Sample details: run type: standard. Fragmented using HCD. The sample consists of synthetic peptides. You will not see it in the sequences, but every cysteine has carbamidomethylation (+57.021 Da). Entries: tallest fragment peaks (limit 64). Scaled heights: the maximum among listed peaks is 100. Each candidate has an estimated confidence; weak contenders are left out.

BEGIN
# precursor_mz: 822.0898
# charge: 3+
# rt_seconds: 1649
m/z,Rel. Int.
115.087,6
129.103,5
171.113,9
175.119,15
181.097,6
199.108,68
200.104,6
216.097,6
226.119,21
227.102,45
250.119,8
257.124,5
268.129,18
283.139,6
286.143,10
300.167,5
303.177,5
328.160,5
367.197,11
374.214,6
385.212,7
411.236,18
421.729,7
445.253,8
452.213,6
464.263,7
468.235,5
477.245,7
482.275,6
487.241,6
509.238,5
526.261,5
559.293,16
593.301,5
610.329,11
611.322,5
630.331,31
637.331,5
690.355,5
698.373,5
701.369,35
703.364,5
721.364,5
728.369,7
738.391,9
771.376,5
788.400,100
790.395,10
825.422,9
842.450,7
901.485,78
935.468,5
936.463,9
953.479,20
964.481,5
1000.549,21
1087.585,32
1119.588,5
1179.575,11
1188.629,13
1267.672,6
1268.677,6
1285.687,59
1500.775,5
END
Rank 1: PEPQGKAQQSQPTSVLSAANAAQR
Reliability: 0.99
Other contenders: none found
Mods: none; Calculated mass: 2463.2466 Da; Precursor error: +0.4 ppm; Explained intensity: 79%; Cleavages seen: 19 of 23; Observed mass: 2463.248 Da
Interpreted peaks: 175.119 is y1, 199.108 is a2, 200.104 is int(AQ), 216.097 is int(QS), 226.119 is int(PQ), 227.102 is b2, 257.124 is int(QQ), 283.139 is int(PQG), 303.177 is y2, 328.160 is int(AQQ), 374.214 is y3, 411.236 is int(PQGK), 445.253 is y4, 452.213 is b4, 482.275 is int(PQGKA), 509.238 is b5, 526.261 is b10 2+, 559.293 is y5, 610.329 is int(PQGKAQ), 630.331 is y6, 637.331 is b6, 690.355 is b7-H2O, 698.373 is y14-H2O 2+, 701.369 is y7, 771.376 is y8-NH3, 788.400 is y8, 901.485 is y9, 953.479 is b19 2+, 964.481 is b9, 1000.549 is y10, 1087.585 is y11, 1119.588 is y22 2+, 1179.575 is b11, 1188.629 is y12, 1267.672 is y13-H2O, 1268.677 is y13-H2O 13C, 1285.687 is y13, 1500.775 is y15